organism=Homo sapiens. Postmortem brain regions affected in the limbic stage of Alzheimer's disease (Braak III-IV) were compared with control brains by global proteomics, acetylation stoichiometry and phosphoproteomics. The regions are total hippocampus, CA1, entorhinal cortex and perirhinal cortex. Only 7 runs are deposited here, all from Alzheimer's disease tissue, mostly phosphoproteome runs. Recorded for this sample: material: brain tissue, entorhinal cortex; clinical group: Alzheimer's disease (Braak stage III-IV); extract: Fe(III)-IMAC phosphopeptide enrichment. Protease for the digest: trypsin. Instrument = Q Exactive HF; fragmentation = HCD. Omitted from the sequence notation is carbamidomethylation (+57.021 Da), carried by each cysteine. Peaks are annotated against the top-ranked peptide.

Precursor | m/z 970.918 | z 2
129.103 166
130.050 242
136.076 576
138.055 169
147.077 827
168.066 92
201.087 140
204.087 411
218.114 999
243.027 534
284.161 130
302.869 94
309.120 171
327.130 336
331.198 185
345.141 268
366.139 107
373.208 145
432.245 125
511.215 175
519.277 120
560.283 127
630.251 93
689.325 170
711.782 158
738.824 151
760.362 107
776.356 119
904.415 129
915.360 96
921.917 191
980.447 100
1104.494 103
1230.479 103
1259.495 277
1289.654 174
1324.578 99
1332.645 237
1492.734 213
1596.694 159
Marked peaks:
ion	m/z
y1	147.077
y2	218.114
y3	331.198
y4	432.245
y5	519.277
y13	1332.645
y15	1596.694
b3	345.141
b12	1259.495
y1-NH3	130.050
y2-NH3	201.087
b3-H2O	327.130
b5-H3PO4	511.215
b8-H3PO4	776.356
b9-H3PO4	904.415
b11-H3PO4	1104.494
b13-H3PO4	1324.578
internal STLA	373.208
imm. Y	136.076
Likeliest peptide: ESQPS(+79.97)PPAQEAGYSTLAQ (prob. 95%)
Modified residues: phosphorylation on S5 | Calculated monoisotopic mass: 1939.8201 Da | Share of listed intensity explained: 60% | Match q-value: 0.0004 | Protein: Microtubule-associated protein 2 (MAP2, P11137) | Protein positions: 625-642 | Measured neutral mass: 1939.821 Da | Order not fixed by the main ion series: E1-Q3, P4-S5, P6-G12